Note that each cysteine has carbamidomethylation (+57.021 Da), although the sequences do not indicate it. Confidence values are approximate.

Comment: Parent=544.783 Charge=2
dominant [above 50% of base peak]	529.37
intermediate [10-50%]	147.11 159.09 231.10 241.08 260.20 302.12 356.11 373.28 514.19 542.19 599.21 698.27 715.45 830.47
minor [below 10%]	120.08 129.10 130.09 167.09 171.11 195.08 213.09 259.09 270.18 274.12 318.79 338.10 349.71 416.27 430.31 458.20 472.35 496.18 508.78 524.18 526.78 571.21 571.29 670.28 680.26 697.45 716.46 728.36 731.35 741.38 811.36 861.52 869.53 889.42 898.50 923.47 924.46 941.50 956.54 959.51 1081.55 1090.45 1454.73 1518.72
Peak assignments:
- 147.11: y1 +K
- 260.20: y2 +L
- 373.28: y3 +L
- 472.35: y4 +V
- 529.37: y5 +G
- 715.45: y6 +W
- 830.47: y7 +D
- 959.51: y8 +E
- 259.09: b2 +EE
- 130.09: y1-17
- 349.71: y6-17^2+
- 941.50: y8-18
- 241.08: b2-18
- 356.11: b3-18
- 542.19: b4-18
- 599.21: b5-18
- 698.27: b6-18
- 811.36: b7-18
- 924.46: b8-18
- 231.10: a2
- 270.18: GVL internal
- 274.12: DW-28 internal
- 302.12: DW internal
- 159.09: imm(W)
Proposed sequence: EEDWGVLLK - confident
Elemental formula: C50H77N11O16
Calculated monoisotopic mass: 1087.5550 Da
Backbone bonds with an ion: 8 of 8
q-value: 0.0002
From protein: T-complex protein 1 subunit gamma (CEY00_Acc18148, A0A2R6QGP9)
Protein positions: 252-260
Precursor neutral mass: 1087.551 Da
Residues the ladder does not order: none

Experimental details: Sample source (organism): Actinidia chinensis. Conditions of this sample: material: extracellular vesicles from pollen; treatment: germinated pollen; medium: germination medium (10% sucrose, boric acid, calcium nitrate). Proteolysis was carried out with trypsin. Acquisition was done on TripleTOF 6600.